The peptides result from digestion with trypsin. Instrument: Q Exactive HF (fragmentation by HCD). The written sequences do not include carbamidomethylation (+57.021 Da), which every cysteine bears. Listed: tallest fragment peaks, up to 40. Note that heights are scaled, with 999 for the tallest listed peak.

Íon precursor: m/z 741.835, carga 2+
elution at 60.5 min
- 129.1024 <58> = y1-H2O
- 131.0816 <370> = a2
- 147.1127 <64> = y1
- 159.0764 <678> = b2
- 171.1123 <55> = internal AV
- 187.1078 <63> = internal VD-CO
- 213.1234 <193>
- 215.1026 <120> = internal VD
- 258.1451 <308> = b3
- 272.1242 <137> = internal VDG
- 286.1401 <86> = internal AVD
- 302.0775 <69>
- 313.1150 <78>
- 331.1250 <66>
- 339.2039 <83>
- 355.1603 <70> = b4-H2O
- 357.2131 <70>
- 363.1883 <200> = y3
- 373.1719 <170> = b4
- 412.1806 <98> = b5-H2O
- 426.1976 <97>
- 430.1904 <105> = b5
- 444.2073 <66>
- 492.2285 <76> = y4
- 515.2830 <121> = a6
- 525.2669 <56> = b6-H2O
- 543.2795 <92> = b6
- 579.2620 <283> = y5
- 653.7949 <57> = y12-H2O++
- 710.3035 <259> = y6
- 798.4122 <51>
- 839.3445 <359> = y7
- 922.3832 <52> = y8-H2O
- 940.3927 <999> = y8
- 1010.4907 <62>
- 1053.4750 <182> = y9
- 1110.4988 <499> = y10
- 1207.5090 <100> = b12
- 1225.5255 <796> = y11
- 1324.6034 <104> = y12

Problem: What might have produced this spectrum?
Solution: SAVDGLTEMSESEK
P(correct): 0.99

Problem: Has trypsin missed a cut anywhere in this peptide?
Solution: Zero missed sites.